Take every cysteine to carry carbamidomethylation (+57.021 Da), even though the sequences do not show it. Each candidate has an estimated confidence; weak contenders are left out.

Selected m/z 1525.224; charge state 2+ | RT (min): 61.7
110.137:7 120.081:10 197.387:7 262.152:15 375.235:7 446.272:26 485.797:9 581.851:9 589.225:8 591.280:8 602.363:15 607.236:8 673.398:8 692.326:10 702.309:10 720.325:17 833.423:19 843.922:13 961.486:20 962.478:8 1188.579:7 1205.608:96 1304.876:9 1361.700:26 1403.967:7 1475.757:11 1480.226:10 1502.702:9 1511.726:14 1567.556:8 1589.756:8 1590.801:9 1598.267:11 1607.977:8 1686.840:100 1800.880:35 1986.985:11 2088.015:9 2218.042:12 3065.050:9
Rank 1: IESEGGFIETWNPNNK(fo)PFQCAGVALSR - good
Modified residues: formylation on K16 | Calculated mass: 3048.4400 Da | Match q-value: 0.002 | Stretches of unproven order: I1-F7, I8-E9, P13-N14, P17-F18, G22-V23, S26-R27
Marked peaks:
120.081 → imm(F)
262.152 → y2
375.235 → y3
446.272 → y4
602.363 → y6
673.398 → y7
692.326 → a7
702.309 → b7-18
720.325 → b7
833.423 → y8
843.922 → y15^2+
961.486 → y9
1188.579 → y11-17
1205.608 → y11
1361.700 → y12
1475.757 → y13
1686.840 → y15
1800.880 → y16
1986.985 → y17
2088.015 → y18

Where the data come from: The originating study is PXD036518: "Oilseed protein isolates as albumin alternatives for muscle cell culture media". Sample details: organism: Glycine max; material: soybean protein isolate; extract: alkaline extraction, acid precipitation, soluble at pH 7.2, ultrafiltration 3 kDa. enzyme=trypsin. The peptide ions were fragmented by HCD; the mass spectrometer was Orbitrap Exploris 480.